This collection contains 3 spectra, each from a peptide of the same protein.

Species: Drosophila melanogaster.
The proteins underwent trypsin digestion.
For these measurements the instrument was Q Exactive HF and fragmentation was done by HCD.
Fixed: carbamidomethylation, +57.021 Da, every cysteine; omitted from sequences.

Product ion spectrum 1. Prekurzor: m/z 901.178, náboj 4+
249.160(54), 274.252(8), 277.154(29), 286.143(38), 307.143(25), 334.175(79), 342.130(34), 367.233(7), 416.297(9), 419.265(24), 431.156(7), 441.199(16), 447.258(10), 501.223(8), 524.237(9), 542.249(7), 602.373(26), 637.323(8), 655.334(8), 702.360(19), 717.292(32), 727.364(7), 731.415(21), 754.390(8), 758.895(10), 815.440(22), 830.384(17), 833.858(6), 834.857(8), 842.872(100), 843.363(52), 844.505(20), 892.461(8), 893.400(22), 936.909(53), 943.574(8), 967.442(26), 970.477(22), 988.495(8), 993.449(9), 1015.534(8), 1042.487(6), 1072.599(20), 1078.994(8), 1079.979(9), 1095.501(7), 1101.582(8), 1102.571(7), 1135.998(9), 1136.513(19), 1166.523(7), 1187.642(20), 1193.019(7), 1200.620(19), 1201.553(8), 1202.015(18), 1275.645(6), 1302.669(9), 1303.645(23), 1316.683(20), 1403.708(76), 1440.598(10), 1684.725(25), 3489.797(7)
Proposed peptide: YLGLPEDVTLVMNGNISTPFNCAQHLSEGHCK (prob. 99%)
Peaks accounted for: 307.143 = y2 +CK, 501.223 = y4 +GH, 717.292 = y6 +SE, 830.384 = y7 +L, 967.442 = y8 +H, 1095.501 = y9 +Q, 1166.523 = y10 +A, 1440.598 = y12 +NC, 1684.725 = y14 +PF, 842.872 = y14²⁺, 893.400 = y15²⁺ +T, 936.909 = y16²⁺ +S, 993.449 = y17²⁺ +I, 1078.994 = y19²⁺ +GN, 1135.998 = y20²⁺ +N, 277.154 = b2 +YL, 334.175 = b3 +G, 447.258 = b4 +L, 988.495 = b9, 1101.582 = b10 +L, 833.858 = y14-H2O²⁺, 1193.019 = y21-NH3²⁺, 655.334 = b6-H2O, 970.477 = b9-H2O, 249.160 = a2, 419.265 = a4, 342.130 = internal-PED, 441.199 = internal-PEDV, 542.249 = internal-PEDVT

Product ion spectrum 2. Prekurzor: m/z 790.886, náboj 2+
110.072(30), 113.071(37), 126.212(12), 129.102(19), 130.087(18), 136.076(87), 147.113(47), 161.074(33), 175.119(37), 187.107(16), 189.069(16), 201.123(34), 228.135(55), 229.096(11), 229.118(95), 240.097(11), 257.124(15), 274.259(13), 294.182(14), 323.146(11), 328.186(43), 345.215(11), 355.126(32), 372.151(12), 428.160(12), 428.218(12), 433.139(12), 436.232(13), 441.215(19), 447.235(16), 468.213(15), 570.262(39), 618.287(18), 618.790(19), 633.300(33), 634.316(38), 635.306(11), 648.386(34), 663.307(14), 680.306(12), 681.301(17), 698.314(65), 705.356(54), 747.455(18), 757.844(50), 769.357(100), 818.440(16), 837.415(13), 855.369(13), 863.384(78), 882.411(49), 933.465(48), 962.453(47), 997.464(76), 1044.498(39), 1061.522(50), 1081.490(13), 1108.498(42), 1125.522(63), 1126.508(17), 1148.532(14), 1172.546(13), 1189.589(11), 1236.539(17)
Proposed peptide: LDVQQDLAQEM(+15.99)FK (prob. 99%)
Peaks accounted for: 147.113 = y1 +K, 294.182 = y2 +F, 441.215 = y3 +M(+15.99), 570.262 = y4 +E, 698.314 = y5 +Q, 769.357 = y6 +A, 997.464 = y8 +DL, 1125.522 = y9 +Q, 229.118 = b2 +LD, 328.186 = b3 +V, 129.102 = y1-H2O, 130.087 = y1-NH3, 634.316 = y5-CH4SO, 680.306 = y5-H2O, 681.301 = y5-NH3, 705.356 = y6-CH4SO, 818.440 = y7-CH4SO, 933.465 = y8-CH4SO, 1061.522 = y9-CH4SO, 1108.498 = y9-NH3, 1189.589 = y10-CH4SO, 1236.539 = y10-NH3, 618.287 = y10-H2O²⁺, 618.790 = y10-NH3²⁺, 201.123 = a2, 372.151 = internal-QQD
Probable co-eluting peptide: GAHGIIVVYDCTDQESFNNVK, charge 3, m/z 789.38; its peaks: 323.146 = b4, 436.232 = b5, 648.386 = b7, 747.455 = b8, 837.415 = y7

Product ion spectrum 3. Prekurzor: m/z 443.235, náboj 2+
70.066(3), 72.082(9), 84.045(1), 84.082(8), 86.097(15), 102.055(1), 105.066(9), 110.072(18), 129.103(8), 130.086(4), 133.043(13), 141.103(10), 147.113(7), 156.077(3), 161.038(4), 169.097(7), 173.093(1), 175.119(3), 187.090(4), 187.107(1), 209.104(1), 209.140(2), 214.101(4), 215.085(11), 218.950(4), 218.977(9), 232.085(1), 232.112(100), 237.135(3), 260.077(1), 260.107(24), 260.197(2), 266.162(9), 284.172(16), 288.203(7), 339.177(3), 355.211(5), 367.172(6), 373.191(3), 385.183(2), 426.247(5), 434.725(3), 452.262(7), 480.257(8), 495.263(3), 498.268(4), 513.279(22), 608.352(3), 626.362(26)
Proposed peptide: CVISAAHK (prob. 99%)
Peaks accounted for: 147.113 = y1 +K, 284.172 = y2 +H, 355.211 = y3 +A, 426.247 = y4 +A, 513.279 = y5 +S, 626.362 = y6 +I, 260.107 = b2 +CV, 373.191 = b3 +I, 129.103 = y1-H2O, 130.086 = y1-NH3, 266.162 = y2-H2O, 495.263 = y5-H2O, 608.352 = y6-H2O, 133.043 = a1, 232.112 = a2, 434.725 = p-NH3²⁺, 209.104 = internal-AH, 367.172 = internal-SAAH, 72.082 = imm. V, 84.082 = imm. K-NH3, 86.097 = imm. L/I, 110.072 = imm. H

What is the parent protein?
Large ribosomal subunit protein mL39 (mRpL39, Q9VUJ0).

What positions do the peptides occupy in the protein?
YLGLPEDVTLVMNGNISTPFNCAQHLSEGHCK (62-93), LDVQQDLAQEMFK (210-222), CVISAAHK (268-275).

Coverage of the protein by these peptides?
Coverage = 53/333 residues = 16%.